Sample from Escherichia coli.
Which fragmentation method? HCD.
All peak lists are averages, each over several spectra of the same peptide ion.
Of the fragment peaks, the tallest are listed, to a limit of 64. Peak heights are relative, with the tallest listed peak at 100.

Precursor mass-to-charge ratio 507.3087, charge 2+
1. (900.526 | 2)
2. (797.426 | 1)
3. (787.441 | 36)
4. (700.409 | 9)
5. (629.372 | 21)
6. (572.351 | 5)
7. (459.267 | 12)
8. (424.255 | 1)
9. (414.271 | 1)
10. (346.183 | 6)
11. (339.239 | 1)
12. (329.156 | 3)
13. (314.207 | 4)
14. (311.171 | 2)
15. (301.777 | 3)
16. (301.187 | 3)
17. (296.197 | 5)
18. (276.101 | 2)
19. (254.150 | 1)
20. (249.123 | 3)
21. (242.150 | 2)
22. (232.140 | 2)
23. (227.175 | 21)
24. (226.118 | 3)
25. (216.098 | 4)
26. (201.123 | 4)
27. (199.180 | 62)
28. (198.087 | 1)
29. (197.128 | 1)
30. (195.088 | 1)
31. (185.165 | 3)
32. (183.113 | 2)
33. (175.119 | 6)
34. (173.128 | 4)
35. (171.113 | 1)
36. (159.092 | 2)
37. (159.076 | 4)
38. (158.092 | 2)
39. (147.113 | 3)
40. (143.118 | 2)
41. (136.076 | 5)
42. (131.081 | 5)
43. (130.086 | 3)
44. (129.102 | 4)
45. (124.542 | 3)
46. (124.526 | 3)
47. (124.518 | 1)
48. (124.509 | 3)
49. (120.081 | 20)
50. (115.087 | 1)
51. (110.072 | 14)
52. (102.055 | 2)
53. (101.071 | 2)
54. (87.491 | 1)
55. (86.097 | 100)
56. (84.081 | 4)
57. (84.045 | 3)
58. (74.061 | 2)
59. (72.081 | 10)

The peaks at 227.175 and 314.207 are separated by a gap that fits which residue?
The distance between the peaks is 87.032, which fits the residue mass of serine (S), 87.032.

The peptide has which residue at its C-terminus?
That is arginine (R).

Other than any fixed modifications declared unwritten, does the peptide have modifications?
No modification to report.

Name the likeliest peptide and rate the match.
LLSAGLINGR
Estimated confidence: 99%
Close rivals: none

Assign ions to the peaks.
imm L/I	86.097
internal SA-28	131.081
internal GL-28	143.118
y1-17	158.092
internal SA	159.076
internal GL	171.113
internal LS-28	173.128
y1	175.119
internal LS-18	183.113
internal SAG-18	198.087
a2	199.180
internal LS	201.123
internal SAG	216.098
b2	227.175
y2	232.140
internal AGL	242.150
b3-18	296.197
b3	314.207
y3-17	329.156
y3	346.183
b5-18	424.255
y4	459.267
y5	572.351
y6	629.372
y7	700.409
y8	787.441
y9	900.526

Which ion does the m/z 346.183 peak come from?
m/z 346.183 is identified as y3, representing the last 3 residues (NGR), charge 1+.